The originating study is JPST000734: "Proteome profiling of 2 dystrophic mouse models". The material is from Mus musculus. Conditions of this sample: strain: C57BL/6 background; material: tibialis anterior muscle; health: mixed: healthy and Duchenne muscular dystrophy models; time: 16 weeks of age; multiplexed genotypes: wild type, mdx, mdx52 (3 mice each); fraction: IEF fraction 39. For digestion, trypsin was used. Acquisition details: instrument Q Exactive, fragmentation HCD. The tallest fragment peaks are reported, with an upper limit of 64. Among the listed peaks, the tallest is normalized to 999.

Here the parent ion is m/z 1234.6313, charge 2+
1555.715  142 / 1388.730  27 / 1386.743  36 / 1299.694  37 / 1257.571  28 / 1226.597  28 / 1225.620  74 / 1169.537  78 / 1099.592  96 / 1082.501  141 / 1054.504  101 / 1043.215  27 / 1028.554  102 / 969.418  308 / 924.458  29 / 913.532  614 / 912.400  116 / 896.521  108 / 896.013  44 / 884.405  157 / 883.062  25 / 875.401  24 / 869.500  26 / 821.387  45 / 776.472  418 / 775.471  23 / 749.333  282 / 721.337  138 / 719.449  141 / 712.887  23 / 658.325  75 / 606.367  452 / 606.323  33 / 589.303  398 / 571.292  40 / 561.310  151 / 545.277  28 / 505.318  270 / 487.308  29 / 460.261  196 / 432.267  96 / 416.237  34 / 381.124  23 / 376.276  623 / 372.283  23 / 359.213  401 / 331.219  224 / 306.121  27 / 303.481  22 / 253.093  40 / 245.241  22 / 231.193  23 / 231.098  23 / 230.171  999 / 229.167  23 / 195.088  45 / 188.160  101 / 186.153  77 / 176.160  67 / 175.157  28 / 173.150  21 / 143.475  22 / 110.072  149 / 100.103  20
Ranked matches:
1. (+229.16)-ETEC(+57.02)YGLSSLADHGITEK(+229.16) (prob. 99%)
Bond coverage: 16 of 17; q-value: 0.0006; Protein match: Protein phosphatase 1 regulatory subunit 3A (Ppp1r3a, Q99MR9); Species: Mus musculus
Assigned peaks:
110.072  imm H
195.088  int. HG
230.171  tag ion
231.098  int. TE
253.093  int. DH
331.219  a1
359.213  b1
376.276  y1
381.124  int. C(+57.02)YG
432.267  a2
460.261  b2
487.308  y2-H2O
505.318  y2
561.310  a3
571.292  b3-H2O
589.303  b3
606.367  y3
719.449  y4
721.337  a4
749.333  b4
776.472  y5
875.401  b14++
884.405  a5
912.400  b5
913.532  y6
969.418  b6
1028.554  y7
1054.504  a7
1082.501  b7
1099.592  y8
1169.537  b8
1225.620  precursor-H2O++
1386.743  y11
1555.715  b12